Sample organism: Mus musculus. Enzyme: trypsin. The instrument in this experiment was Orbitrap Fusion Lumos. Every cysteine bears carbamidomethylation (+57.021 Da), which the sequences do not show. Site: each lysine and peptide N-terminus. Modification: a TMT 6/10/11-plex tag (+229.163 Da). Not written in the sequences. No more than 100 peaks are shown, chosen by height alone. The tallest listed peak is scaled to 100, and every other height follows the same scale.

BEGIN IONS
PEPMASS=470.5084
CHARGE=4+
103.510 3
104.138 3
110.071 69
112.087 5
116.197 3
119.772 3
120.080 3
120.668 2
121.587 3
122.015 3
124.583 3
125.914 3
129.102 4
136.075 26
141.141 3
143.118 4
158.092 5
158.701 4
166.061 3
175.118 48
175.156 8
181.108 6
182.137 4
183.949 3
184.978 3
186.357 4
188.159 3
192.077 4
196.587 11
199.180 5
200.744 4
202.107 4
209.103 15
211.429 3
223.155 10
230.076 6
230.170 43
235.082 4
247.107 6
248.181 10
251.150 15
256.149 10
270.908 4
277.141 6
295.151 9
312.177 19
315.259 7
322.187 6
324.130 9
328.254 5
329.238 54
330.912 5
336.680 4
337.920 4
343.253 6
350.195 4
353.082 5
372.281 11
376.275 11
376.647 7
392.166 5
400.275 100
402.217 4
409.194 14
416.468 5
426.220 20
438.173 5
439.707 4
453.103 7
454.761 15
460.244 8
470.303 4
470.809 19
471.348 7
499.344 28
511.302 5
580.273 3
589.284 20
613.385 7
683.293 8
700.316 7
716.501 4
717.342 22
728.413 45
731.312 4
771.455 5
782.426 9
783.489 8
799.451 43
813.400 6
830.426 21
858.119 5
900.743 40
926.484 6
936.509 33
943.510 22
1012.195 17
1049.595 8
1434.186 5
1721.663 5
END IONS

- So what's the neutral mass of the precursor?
  1878.004 Da, from (m/z − 1.00728) × 4.

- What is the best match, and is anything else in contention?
  VAVNDAHLLQYNHR
Est. probability: 99%

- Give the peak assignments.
  400.275 b2, 110.071 imm H, 329.238 b1, 175.118 y1, 728.413 b5, 799.451 b6, 230.170 tag ion, 936.509 b7, 499.344 b3, 136.075 imm Y, 717.342 y5, 943.510 y7, 830.426 y6, 426.220 y3, 589.284 y4, 312.177 y2, 251.150 int(HL), 209.103 int(AH), 409.194 y3-NH3, 372.281 a2, 223.155 int(HL-CO), 324.130 int(DAH), 782.426 b6-NH3, 460.244 b7-NH3²⁺, 1049.595 b8, 613.385 b4, 700.316 y5-NH3, 813.400 y6-NH3, 181.108 int(AH-CO), 322.187 int(AHL), 926.484 y7-NH3, 230.076 int(ND), 112.087 imm R-NH3, 158.092 y1-NH3, 771.455 a6, 438.173 int(NDAH)